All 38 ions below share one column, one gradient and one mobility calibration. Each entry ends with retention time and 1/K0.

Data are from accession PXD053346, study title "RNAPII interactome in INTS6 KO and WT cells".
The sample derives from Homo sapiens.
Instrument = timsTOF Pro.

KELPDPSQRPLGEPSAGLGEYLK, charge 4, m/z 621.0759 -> 1/K0 0.911, RT 25.6 min
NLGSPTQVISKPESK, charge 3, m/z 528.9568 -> 1/K0 0.841, RT 15.4 min
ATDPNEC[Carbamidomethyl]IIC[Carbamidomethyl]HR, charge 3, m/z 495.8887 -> 1/K0 0.743, RT 13.1 min
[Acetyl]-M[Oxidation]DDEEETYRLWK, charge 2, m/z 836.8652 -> 1/K0 1.046, RT 26.3 min
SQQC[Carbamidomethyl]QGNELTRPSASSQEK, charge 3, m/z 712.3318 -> 1/K0 0.844, RT 8.8 min
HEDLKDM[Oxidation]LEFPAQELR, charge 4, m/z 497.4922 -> 1/K0 0.808, RT 26.2 min
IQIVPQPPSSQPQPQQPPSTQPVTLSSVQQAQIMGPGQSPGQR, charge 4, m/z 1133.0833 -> 1/K0 1.109, RT 32.8 min
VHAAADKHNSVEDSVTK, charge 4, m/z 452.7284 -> 1/K0 0.751, RT 6.4 min
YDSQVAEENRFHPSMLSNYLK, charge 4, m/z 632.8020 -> 1/K0 0.875, RT 27.4 min
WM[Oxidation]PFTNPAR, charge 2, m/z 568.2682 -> 1/K0 0.830, RT 23.0 min
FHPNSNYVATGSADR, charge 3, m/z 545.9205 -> 1/K0 0.775, RT 12.4 min
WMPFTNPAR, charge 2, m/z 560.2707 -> 1/K0 0.827, RT 27.7 min
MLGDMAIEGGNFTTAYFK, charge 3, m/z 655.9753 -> 1/K0 0.926, RT 37.3 min
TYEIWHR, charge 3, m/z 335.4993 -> 1/K0 0.680, RT 17.4 min
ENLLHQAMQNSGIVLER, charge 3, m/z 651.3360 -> 1/K0 0.834, RT 31.0 min
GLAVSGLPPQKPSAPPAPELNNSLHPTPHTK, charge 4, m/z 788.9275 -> 1/K0 1.022, RT 22.0 min
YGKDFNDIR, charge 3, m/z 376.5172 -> 1/K0 0.727, RT 13.2 min
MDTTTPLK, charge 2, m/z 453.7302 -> 1/K0 0.772, RT 12.9 min
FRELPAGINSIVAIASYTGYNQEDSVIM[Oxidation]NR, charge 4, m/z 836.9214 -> 1/K0 1.041, RT 41.3 min
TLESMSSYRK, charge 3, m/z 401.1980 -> 1/K0 0.746, RT 11.6 min
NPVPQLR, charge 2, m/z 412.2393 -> 1/K0 0.755, RT 14.8 min
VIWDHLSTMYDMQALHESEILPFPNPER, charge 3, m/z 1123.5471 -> 1/K0 1.136, RT 41.4 min
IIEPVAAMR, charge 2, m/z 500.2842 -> 1/K0 0.797, RT 21.6 min
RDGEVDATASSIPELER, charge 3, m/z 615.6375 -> 1/K0 0.903, RT 21.1 min
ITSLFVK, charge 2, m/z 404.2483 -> 1/K0 0.726, RT 23.6 min
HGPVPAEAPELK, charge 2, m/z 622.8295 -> 1/K0 0.910, RT 22.8 min
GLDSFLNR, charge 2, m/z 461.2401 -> 1/K0 0.783, RT 25.7 min
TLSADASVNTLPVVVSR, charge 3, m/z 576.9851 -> 1/K0 0.870, RT 29.1 min
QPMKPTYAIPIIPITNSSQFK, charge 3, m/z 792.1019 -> 1/K0 0.921, RT 34.0 min
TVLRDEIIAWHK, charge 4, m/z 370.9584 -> 1/K0 0.696, RT 22.6 min
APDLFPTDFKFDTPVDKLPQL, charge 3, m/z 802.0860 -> 1/K0 0.926, RT 42.4 min
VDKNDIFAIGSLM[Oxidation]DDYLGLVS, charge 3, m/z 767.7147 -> 1/K0 0.897, RT 42.8 min
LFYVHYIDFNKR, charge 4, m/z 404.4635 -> 1/K0 0.739, RT 27.0 min
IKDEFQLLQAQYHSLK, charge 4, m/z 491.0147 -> 1/K0 0.822, RT 26.9 min
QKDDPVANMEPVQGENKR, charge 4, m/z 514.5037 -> 1/K0 0.794, RT 13.1 min
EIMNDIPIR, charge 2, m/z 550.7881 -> 1/K0 0.821, RT 25.8 min
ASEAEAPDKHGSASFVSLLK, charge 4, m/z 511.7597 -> 1/K0 0.806, RT 23.3 min
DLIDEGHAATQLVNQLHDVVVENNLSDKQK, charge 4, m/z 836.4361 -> 1/K0 1.062, RT 38.6 min